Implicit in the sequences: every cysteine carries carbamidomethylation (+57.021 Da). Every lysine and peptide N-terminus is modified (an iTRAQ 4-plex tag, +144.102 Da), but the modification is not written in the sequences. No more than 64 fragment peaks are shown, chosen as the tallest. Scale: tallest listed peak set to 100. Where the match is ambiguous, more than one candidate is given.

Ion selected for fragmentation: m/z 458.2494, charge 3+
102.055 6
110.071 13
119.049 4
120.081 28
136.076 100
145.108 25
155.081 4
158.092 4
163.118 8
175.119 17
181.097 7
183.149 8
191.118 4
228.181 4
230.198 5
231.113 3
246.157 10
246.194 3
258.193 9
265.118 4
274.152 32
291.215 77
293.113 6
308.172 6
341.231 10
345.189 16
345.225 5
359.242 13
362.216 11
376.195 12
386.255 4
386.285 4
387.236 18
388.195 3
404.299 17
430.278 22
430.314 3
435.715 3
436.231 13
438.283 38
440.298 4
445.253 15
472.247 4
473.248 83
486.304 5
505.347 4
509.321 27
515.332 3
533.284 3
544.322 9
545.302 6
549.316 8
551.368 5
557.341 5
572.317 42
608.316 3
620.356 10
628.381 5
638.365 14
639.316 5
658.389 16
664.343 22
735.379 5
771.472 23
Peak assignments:
291.215 → y1
438.283 → y2
509.321 → y3
638.365 → y4
274.152 → b1
345.189 → b2
473.248 → b3
572.317 → b4
735.379 → b5
620.356 → y4-H2O
246.157 → a1
445.253 → a3
544.322 → a4
265.118 → int YE-CO
293.113 → int YE
102.055 → Imm-E
120.081 → Imm-F
136.076 → Imm-Y
145.108 → intact tag
Plausible peptides:
* EAQVYEAFK: almost certain
Modifications: only the fixed ones; Molecular formula: C58[13C]6H97N13[15N]2O18; Theoretical neutral mass: 1371.7278 Da; Precursor mass error: -1.0 ppm; Explained intensity: 61%; Bonds covered: 8 of 8; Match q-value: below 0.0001; From protein: Succinate--CoA ligase [GDP-forming] subunit beta, mitochondrial (Suclg2, Q9Z2I8); Organism: Mus musculus; Residues the ladder does not order: none

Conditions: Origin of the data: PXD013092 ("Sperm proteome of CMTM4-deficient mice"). Organism of origin: Mus musculus. The sample: material: sperm; itraq mix: Cmtm4 knockout and wild type. Enzymatic digestion was performed using trypsin. The experiment used Q Exactive as its mass spectrometer.